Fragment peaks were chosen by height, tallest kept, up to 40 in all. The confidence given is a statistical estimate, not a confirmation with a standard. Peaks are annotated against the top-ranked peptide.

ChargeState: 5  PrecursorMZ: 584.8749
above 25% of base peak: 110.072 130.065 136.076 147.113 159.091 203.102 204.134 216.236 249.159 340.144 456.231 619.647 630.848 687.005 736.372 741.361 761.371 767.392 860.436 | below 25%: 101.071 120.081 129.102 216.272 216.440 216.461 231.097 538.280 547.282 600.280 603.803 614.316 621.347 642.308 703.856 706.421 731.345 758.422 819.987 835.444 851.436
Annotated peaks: y1 at 147.11, y5 at 621.35, y6 at 736.37, y7 at 835.44, y18+++ at 731.35, b6 at 456.23, b7 at 642.31, y1-H2O at 129.10, a7 at 614.32, immonium Q at 101.07, immonium H at 110.07, immonium F at 120.08, immonium Y at 136.08, immonium W at 159.09
Best candidate: RGGAGGWSPSDSDHYQWLQVDFGNRK (high)
Theoretical neutral mass: 2919.3437 Da; Bonds covered: 7 of 25; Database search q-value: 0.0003; Protein match: Contactin-associated protein-like 2 (Cntnap2, Q9CPW0); Species: Mus musculus; Measured neutral mass: 2919.338 Da; Stretches of unproven order: R1-G6, P9-Q19, F22-R25

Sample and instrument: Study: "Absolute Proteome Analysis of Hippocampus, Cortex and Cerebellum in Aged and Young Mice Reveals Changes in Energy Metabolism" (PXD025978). Taxonomy: Mus musculus. Sample details: strain: C57BL/10J; extract: SDS lysate, MED FASP LysC and trypsin digest. For digestion, trypsin was used. Fragment spectra were generated by HCD and measured on Q Exactive HF.